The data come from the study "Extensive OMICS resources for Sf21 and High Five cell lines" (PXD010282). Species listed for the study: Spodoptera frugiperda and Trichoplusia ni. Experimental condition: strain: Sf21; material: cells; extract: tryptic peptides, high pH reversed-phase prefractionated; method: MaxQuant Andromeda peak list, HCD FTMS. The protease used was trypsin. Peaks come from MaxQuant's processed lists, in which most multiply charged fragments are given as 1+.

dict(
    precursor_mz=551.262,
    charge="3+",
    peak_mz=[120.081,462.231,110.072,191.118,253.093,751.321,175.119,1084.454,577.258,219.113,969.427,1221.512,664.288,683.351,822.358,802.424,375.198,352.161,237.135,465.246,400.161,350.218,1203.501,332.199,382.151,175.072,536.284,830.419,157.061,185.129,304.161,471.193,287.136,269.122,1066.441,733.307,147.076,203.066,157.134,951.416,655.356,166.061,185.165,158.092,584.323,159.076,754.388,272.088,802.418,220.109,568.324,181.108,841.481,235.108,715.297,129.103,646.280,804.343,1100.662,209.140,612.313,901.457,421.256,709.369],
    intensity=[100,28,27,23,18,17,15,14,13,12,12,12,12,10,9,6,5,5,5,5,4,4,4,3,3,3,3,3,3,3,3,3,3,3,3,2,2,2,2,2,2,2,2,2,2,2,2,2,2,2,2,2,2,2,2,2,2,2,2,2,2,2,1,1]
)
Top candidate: FALVHDFASSDSAER (0.99)
Modifications: none
Elemental formula: C72H106N20O25
Intensity explained: 92%
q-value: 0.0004
Measured neutral mass: 1650.764 Da
Marked peaks: 120.081 is F immonium; 462.231 is y4; 110.072 is H immonium; 191.118 is a2; 253.093 is internal HD; 751.321 is y7; 175.119 is y1; 1084.454 is y10; 577.258 is y5; 219.113 is b2; 969.427 is y9; 1221.512 is y11; 664.288 is y6; 683.351 is b6; 822.358 is y8; 802.424 is a7; 375.198 is y3; 352.161 is internal VHD; 237.135 is internal VH; 465.246 is internal LVHD; 400.161 is internal HDF; 350.218 is internal LVH; 1203.501 is y11-H2O; 332.199 is b3; 175.072 is internal SS; 830.419 is b7; 157.061 is internal SS-H2O; 185.129 is internal AL; 304.161 is y2; 287.136 is y2-NH3; 1066.441 is y10-H2O; 733.307 is y7-H2O; 147.076 is internal SS-CO; 203.066 is internal SD; 157.134 is internal AL-CO; 951.416 is y9-H2O; 655.356 is a6; 158.092 is y1-NH3; 159.076 is internal AS; 568.324 is b5; 646.280 is y6-H2O; 804.343 is y8-H2O; 209.140 is internal VH-CO; 901.457 is b8; 421.256 is internal ALVH